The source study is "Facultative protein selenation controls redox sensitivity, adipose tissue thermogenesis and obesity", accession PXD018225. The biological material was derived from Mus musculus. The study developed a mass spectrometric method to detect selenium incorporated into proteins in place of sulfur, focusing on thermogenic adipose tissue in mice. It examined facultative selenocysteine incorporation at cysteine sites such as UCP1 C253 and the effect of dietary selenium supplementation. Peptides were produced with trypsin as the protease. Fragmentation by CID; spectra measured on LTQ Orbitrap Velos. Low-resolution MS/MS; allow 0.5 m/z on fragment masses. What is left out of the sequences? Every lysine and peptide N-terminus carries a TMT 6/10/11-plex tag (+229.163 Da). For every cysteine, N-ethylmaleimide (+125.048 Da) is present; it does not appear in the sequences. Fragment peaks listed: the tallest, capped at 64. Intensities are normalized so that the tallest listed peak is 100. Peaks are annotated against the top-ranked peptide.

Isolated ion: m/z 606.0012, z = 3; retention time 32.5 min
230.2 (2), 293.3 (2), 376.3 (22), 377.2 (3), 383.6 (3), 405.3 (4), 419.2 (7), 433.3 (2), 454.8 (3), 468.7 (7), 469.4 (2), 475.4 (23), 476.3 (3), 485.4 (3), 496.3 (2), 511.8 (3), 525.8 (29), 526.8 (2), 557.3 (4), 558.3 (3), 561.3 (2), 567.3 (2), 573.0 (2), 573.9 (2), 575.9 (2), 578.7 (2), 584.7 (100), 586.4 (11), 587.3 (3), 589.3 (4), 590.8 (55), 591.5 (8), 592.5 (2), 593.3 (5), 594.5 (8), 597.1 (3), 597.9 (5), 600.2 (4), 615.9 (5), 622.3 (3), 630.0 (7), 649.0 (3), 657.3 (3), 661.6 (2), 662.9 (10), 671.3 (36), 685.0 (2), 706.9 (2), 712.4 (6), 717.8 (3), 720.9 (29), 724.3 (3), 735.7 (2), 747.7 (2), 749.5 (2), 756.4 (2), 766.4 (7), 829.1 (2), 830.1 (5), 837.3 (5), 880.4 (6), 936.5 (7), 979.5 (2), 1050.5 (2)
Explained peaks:
- 376.3: y(1) +K
- 475.4: y(2) +V
- 766.4: y(4) +YQ
- 880.4: y(5) +N
- 979.5: y(6) +V
- 496.3: b(2) +EH
- 724.3: b(3) +C
- 837.3: b(4) +I
- 936.5: b(5) +V
- 468.7: b(5)²⁺
- 1050.5: b(6) +N
- 525.8: b(6)²⁺
- 671.3: b(8)²⁺ +YQ
- 720.9: b(9)²⁺ +V
- 586.4: y(3)-NH3
- 377.2: y(1) 13C
- 476.3: y(2) 13C
- 587.3: y(3)-NH3 13C
Proposed peptide: EHCIVNYQVK
Est. probability: 99%
Alternative assignments: nothing close
Molecular formula: C76[13C]8H132N18[15N]2O22S
Calculated monoisotopic mass: 1814.9755 Da
Intensity explained: 40%
Bond coverage: 7 of 9
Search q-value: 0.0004
From protein: Carboxymethylenebutenolidase homolog (Cmbl, Q8R1G2)
Species: Mus musculus
Order not shown by the fragments: E1-H2, Y7-Q8